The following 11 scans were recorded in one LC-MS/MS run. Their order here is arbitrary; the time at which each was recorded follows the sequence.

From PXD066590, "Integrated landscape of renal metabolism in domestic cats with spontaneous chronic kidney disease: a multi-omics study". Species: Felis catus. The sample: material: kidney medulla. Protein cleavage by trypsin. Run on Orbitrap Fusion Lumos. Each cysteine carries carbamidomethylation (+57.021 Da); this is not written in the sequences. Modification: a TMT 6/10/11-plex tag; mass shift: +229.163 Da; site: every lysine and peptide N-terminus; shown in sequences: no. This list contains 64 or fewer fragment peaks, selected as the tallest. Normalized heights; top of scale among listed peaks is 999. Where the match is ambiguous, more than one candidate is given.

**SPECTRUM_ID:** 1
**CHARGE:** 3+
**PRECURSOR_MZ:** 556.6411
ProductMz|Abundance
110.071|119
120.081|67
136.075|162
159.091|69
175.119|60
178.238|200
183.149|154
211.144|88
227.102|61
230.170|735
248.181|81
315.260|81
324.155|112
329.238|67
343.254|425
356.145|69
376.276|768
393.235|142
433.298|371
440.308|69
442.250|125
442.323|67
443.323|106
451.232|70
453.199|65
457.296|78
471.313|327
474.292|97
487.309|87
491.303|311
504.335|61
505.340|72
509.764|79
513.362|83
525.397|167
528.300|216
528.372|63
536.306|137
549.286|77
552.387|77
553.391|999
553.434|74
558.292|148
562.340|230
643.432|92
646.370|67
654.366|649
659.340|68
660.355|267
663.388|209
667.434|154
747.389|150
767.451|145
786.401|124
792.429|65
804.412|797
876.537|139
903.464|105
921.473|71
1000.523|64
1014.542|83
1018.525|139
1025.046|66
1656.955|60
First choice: IMADSGPIYDK (99%)
Peak identities:
y1: 376.276
y2: 491.303
y3: 654.366
y4: 767.451
b1: 343.254
b2: 474.292
b4: 660.355
b5: 747.389
b6: 804.412
b8: 1014.542
b6-H2O: 786.401
a1: 315.260
Y immonium: 136.075
intact tag: 230.170
Probable second peptide in the scan: LPLPPEETEGK (3+, m/z 556.66): y2 433.298, b2 440.308, b3 553.391, y3 562.340, y4 663.388, y5 792.429, b6 876.537, y6 921.473, y7 1018.525
RT: 93.5 min

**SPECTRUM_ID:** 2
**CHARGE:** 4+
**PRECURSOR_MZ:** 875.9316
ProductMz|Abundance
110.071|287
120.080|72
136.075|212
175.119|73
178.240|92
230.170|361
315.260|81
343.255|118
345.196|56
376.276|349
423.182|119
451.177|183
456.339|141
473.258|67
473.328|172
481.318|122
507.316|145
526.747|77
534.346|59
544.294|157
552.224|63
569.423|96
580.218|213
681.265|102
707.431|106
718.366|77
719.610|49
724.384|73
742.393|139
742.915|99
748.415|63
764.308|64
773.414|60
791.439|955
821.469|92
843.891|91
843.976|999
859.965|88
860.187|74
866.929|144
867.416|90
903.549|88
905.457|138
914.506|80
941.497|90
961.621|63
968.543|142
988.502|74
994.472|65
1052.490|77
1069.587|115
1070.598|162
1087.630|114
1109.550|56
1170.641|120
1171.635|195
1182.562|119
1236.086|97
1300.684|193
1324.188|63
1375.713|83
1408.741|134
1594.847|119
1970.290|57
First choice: DAGAPTYM[Oxidation]YEFQYHPSFSSDMKPK (99%)
Peak identities:
y1: 376.276
y2: 473.328
y4: 961.621
y4^2: 481.318
y9^2: 742.915
y10^2: 791.439
y11^2: 859.965
y12^2: 941.497
b1: 345.196
b3: 473.258
b4: 544.294
b6: 742.393
b7: 905.457
b8: 1052.490
b6-H2O: 724.384
H immonium: 110.071
F immonium: 120.080
Y immonium: 136.075
intact tag: 230.170
RT: 105.9 min

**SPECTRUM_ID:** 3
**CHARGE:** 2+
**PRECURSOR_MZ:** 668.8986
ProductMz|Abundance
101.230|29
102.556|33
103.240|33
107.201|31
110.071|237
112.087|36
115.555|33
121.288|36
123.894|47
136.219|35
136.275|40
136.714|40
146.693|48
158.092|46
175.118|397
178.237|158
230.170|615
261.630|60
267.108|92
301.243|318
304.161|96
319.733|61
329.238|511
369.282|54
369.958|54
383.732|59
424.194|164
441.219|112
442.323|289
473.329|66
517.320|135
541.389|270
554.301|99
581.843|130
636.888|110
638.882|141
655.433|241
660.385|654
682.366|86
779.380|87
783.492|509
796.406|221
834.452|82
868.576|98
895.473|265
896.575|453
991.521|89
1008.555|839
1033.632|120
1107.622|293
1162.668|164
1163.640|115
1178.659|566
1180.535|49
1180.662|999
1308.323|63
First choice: VLVNQLHER (99%)
Peak identities:
y1: 175.118
y2: 304.161
y3: 441.219
y4: 554.301
y5: 682.366
y6: 796.406
y7: 895.473
y8: 1008.555
b1: 329.238
b2: 442.323
b3: 541.389
b4: 655.433
b5: 783.492
b6: 896.575
b7: 1033.632
b7^2: 517.320
b8: 1162.668
b8^2: 581.843
y1-NH3: 158.092
y3-NH3: 424.194
y6-NH3: 779.380
y8-NH3: 991.521
a1: 301.243
a6: 868.576
p-NH3^2: 660.385
internal HE: 267.108
H immonium: 110.071
R-NH3 immonium: 112.087
intact tag: 230.170
RT: 28.5 min

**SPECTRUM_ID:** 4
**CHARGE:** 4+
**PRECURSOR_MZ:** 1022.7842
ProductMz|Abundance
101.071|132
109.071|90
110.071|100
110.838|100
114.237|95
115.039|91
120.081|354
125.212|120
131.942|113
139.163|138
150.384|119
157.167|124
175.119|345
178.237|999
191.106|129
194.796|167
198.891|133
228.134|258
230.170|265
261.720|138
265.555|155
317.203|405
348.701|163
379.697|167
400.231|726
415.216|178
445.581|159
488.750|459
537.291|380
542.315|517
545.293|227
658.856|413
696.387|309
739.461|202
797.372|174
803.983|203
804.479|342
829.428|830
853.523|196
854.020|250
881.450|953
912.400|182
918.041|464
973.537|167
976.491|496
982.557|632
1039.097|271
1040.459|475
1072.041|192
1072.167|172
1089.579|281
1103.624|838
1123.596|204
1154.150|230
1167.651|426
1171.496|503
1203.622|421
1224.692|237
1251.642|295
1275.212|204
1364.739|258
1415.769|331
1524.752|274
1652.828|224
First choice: SPGAPGPLTLKEVEELEQLTQQLMQDMEHPQR (99%)
Peak identities:
y1: 175.119
y3: 400.231
y4: 537.291
y6: 797.372
y7: 912.400
y8: 1040.459
y9: 1171.496
b1: 317.203
b4: 542.315
b6: 696.387
b11^2: 739.461
b12^2: 803.983
b13^2: 853.523
b14^2: 918.041
b15^2: 982.557
b16^2: 1039.097
b17^2: 1103.624
b18^2: 1167.651
Q immonium: 101.071
H immonium: 110.071
intact tag: 230.170
b12^2 iso1: 804.479
b13^2 iso1: 854.020
RT: 160.6 min

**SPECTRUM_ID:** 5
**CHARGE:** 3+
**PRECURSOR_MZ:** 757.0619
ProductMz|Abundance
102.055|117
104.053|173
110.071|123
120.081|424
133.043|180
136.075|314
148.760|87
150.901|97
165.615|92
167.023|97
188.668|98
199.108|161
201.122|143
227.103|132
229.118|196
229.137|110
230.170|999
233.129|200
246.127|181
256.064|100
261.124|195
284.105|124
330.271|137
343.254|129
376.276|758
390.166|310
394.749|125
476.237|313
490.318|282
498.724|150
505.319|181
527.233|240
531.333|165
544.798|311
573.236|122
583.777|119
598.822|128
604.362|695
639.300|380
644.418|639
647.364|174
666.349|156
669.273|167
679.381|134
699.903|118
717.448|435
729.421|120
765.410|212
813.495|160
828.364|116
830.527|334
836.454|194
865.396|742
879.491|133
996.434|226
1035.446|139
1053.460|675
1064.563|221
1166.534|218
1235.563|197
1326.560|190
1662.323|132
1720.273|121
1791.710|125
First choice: MDYPEMGLCIIINNK (99%)
Peak identities:
y1: 376.276
y2: 490.318
y3: 604.362
y4: 717.448
y5: 830.527
b2: 476.237
b3: 639.300
b5: 865.396
b6: 996.434
b7: 1053.460
b8: 1166.534
b9: 1326.560
y5-NH3: 813.495
b7-H2O: 1035.446
internal PE-CO: 199.108
internal PE: 227.103
internal YP-CO: 233.129
internal YP: 261.124
internal YPE: 390.166
E immonium: 102.055
M immonium: 104.053
C(cam) immonium: 133.043
Y immonium: 136.075
intact tag: 230.170
RT: 149.7 min

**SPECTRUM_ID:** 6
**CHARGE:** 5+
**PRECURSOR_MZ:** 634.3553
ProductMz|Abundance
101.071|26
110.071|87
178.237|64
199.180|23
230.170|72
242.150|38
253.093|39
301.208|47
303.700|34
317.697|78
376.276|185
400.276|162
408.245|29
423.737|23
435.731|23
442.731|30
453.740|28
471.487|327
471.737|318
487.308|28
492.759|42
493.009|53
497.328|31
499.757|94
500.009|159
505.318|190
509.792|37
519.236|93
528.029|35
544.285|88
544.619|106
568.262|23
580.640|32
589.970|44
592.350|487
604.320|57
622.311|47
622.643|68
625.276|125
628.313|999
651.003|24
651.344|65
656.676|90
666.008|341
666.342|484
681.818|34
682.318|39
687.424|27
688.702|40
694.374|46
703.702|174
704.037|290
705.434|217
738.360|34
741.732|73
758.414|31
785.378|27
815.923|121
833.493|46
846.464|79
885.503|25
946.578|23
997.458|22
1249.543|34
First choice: AVPHPDSRPDTIDHDLLLLQLSEK (99%)
Peak identities:
y1: 376.276
y2: 505.318
y3: 592.350
y4: 705.434
y5: 833.493
y6: 946.578
b1: 301.208
b2: 400.276
b3: 497.328
b4^2: 317.697
b6: 846.464
b6^2: 423.737
b10^2: 651.344
b12^2: 758.414
b13^2: 815.923
b13^3: 544.285
b14^3: 589.970
b15^3: 628.313
b16^3: 666.008
b17^3: 703.702
y2-H2O: 487.308
y4-H2O: 687.424
y5-H2O^2: 408.245
internal LQ: 242.150
internal DH: 253.093
Q immonium: 101.071
H immonium: 110.071
intact tag: 230.170
b13^3 iso1: 544.619
b16^3 iso1: 666.342
b17^3 iso1: 704.037
RT: 118.9 min

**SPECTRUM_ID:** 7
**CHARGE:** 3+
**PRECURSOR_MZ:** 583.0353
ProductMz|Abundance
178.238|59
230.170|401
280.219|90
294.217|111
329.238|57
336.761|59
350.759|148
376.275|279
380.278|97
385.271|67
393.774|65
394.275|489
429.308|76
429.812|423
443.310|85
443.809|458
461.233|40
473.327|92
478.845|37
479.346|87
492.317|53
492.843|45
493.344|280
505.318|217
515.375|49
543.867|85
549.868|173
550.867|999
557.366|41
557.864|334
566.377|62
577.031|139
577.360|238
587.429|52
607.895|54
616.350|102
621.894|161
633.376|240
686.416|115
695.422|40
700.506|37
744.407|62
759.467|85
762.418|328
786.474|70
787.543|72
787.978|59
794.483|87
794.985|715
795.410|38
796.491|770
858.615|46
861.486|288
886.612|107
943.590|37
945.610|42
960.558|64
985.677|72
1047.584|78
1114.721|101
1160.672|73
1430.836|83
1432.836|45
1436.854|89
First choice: KLSVVEQEK (99%)
Peak identities:
y1: 376.275
y2: 505.318
y3: 633.376
y4: 762.418
y5: 861.486
y6: 960.558
y7: 1047.584
y8: 1160.672
b1: 587.429
b1^2: 294.217
b2: 700.506
b2^2: 350.759
b3: 787.543
b3^2: 394.275
b4: 886.612
b4^2: 443.809
b5: 985.677
b5^2: 493.344
b6: 1114.721
b6^2: 557.864
b7^2: 621.894
b8^2: 686.416
y3-NH3: 616.350
y4-H2O: 744.407
b3-H2O^2: 385.271
a4: 858.615
p-H2O^3: 577.031
p-NH3^3: 577.360
intact tag: 230.170
RT: 37.1 min

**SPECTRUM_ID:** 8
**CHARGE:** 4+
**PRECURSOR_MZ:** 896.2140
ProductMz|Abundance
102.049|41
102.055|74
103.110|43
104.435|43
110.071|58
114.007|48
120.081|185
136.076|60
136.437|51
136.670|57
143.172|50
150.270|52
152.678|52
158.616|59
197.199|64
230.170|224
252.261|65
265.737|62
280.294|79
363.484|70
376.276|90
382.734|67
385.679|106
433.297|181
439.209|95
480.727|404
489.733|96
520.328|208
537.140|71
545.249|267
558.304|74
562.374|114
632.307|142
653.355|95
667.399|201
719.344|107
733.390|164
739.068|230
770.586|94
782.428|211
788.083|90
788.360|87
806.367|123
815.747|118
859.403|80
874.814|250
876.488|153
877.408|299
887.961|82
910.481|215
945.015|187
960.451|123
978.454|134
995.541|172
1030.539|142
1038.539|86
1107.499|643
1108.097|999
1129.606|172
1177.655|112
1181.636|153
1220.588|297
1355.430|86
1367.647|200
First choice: TEGDSSATELFPQTHKEQVQQDFSGK (99%)
Peak identities:
y1: 376.276
y2: 433.297
y3: 520.328
y4: 667.399
y5: 782.428
y6: 910.481
y7: 1038.539
y11^2: 876.488
y12^2: 945.015
y13^2: 995.541
y15^2: 1108.097
y15^3: 739.068
y16^2: 1181.636
y16^3: 788.083
b4: 632.307
b5: 719.344
b6: 806.367
b7: 877.408
b8: 978.454
b9: 1107.499
b10: 1220.588
b11: 1367.647
b18^3: 815.747
b6-H2O: 788.360
b7-H2O: 859.403
b8-H2O: 960.451
E immonium: 102.055
H immonium: 110.071
F immonium: 120.081
intact tag: 230.170
RT: 86.5 min

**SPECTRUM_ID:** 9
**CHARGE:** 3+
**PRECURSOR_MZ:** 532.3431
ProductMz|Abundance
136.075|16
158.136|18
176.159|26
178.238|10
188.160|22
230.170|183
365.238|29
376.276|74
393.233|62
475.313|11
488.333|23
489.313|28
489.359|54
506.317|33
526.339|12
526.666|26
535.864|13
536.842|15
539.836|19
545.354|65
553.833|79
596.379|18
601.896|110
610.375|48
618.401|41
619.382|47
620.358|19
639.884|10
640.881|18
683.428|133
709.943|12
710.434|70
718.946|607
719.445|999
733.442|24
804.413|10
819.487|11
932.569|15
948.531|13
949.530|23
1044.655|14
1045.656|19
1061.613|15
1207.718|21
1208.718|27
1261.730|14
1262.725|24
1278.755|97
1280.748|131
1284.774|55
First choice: YINKEIK (99%)
Peak identities:
y1: 376.276
y2: 489.359
y3: 618.401
y4^2: 488.333
y5^2: 545.354
y6^2: 601.896
b1: 393.233
b2: 506.317
b3: 620.358
b4^2: 489.313
b5^2: 553.833
b6^2: 610.375
y5-NH3^2: 536.842
a1: 365.238
p-H2O^3: 526.339
p-NH3^3: 526.666
Y immonium: 136.075
intact tag: 230.170
RT: 38.5 min

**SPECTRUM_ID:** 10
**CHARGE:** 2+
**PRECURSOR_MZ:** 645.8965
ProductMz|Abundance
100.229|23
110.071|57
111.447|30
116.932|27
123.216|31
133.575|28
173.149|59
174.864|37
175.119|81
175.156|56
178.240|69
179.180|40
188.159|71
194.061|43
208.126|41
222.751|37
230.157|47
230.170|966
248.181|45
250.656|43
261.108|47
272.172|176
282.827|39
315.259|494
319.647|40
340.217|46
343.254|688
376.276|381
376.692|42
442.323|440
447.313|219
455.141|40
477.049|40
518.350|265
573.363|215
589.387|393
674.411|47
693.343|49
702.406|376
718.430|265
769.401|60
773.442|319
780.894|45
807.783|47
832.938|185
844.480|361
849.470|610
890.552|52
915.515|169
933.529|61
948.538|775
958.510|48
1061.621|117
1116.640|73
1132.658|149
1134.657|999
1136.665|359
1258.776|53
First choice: IVMEAAAK (99%)
Peak identities:
y1: 376.276
y2: 447.313
y3: 518.350
y4: 589.387
y5: 718.430
y6: 849.470
y7: 948.538
b1: 343.254
b2: 442.323
b3: 573.363
b4: 702.406
b5: 773.442
b6: 844.480
b7: 915.515
a1: 315.259
a4: 674.411
intact tag: 230.170
RT: 60.7 min

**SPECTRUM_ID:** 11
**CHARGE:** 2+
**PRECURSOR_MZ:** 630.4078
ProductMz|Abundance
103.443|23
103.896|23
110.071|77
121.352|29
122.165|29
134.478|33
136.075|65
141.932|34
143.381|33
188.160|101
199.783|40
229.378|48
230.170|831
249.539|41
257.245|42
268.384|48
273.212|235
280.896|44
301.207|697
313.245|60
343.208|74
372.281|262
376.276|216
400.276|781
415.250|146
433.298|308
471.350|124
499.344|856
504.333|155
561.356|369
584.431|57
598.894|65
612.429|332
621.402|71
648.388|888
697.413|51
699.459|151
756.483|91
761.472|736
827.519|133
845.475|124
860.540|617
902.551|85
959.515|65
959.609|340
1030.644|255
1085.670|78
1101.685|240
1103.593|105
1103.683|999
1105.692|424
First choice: AVVISGAGK (99%)
Peak identities:
y1: 376.276
y2: 433.298
y3: 504.333
y4: 561.356
y5: 648.388
y6: 761.472
y7: 860.540
y8: 959.609
b1: 301.207
b2: 400.276
b3: 499.344
b4: 612.429
b5: 699.459
b6: 756.483
b7: 827.519
a1: 273.212
a2: 372.281
a3: 471.350
a4: 584.431
p-H2O^2: 621.402
intact tag: 230.170
RT: 41.3 min